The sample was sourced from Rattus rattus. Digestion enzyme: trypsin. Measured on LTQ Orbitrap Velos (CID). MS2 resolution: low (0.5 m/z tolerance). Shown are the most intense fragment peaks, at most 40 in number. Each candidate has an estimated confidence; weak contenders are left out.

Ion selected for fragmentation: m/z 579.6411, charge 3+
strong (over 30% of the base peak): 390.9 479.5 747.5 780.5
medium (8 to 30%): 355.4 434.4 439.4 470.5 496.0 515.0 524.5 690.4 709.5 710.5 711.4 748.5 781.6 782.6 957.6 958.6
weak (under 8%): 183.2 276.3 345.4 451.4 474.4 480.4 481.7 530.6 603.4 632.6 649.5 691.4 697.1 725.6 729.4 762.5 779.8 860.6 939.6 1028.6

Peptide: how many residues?
13 residues.

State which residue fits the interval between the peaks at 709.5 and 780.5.
The spacing comes out at 71.0. That corresponds to alanine (A), residue mass 71.0.

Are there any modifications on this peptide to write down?
Yes. Reportable: an iTRAQ 8-plex tag on the N-terminus.

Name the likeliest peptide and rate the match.
* [iTRAQ8plex]-EFQAPIGSEEGLR (confidence 0.99)

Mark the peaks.
y3 +GLR = 345.4, y4 +E = 474.4, y5 +E = 603.4, y6 +S = 690.4, y7 +G = 747.5, y9 +PI = 957.6, y9 2+ = 479.5, y10 +A = 1028.6, y10 2+ = 515.0, b1 +[iTRAQ8plex]-E = 434.4, b3 +FQ = 709.5, b3 2+ = 355.4, b4 +A = 780.5, b4 2+ = 390.9, b5 2+ +P = 439.4, b6 2+ +I = 496.0, b7 2+ +G = 524.5, b9 2+ +SE = 632.6, b10 2+ +E = 697.1, b11 2+ +G = 725.6, y7-H2O = 729.4, y9-H2O = 939.6, y9-H2O 2+ = 470.5, b4-H2O = 762.5, b3 isotope = 710.5, y7 isotope = 748.5, b4 isotope = 781.6, y9 isotope = 958.6

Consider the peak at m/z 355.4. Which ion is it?
m/z 355.4, ion b3 2+, the first 3 residues (EFQ), charge 2+.

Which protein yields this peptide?
Exonuclease 3'-5' domain-containing protein 2 (Exd2, B2GUW4, Rattus norvegicus), residues 507 to 519.